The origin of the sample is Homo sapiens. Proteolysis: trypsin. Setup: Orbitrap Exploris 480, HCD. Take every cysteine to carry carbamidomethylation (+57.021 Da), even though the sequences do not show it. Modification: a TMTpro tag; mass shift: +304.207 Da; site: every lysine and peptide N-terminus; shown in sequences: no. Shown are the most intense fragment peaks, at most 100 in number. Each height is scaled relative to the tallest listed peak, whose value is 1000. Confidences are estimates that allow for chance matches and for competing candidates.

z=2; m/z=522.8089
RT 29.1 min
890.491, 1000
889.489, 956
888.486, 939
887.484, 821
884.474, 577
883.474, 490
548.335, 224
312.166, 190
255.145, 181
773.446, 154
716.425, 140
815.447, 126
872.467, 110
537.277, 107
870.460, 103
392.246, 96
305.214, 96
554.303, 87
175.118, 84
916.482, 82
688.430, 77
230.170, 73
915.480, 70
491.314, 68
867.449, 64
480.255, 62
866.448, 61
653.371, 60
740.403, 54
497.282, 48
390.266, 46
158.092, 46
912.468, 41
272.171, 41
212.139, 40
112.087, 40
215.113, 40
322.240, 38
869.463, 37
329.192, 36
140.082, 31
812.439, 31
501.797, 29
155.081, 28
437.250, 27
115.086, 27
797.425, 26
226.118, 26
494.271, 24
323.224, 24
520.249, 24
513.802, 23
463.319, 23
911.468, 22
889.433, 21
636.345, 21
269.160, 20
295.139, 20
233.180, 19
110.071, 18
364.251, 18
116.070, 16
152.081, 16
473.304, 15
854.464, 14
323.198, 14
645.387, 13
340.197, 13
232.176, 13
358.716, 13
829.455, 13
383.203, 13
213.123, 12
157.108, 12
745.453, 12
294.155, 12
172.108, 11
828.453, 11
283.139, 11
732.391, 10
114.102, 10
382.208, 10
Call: SVGPAGPR
Conf.: confident
Calculated monoisotopic mass: 1043.6048 Da
Error: -1.5 ppm
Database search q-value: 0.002
From protein: Collagen alpha-2(I) chain (COL1A2, P08123)
Position in protein: 1046-1053
Species: Homo sapiens
Observed mass: 1043.603 Da
Stretches of unproven order: none
Interpreted peaks: 112.09 (immonium R-NH3); 157.11 (y1-H2O); 158.09 (y1-NH3); 175.12 (y1); 226.12 (int. GPA); 255.15 (y2-NH3); 272.17 (y2); 283.14 (int. GPAG); 305.21 (intact tag); 312.17 (y3-NH3); 329.19 (y3); 364.25 (a1); 383.20 (y4-NH3); 392.25 (b1); 463.32 (a2); 473.30 (b2-H2O); 480.26 (y5-NH3); 491.31 (b2); 497.28 (y5); 513.80 (prec-H2O++); 537.28 (y6-NH3); 548.34 (b3); 554.30 (y6); 636.35 (y7-NH3); 645.39 (b4); 653.37 (y7); 688.43 (a5); 716.43 (b5); 745.45 (a6); 773.45 (b6)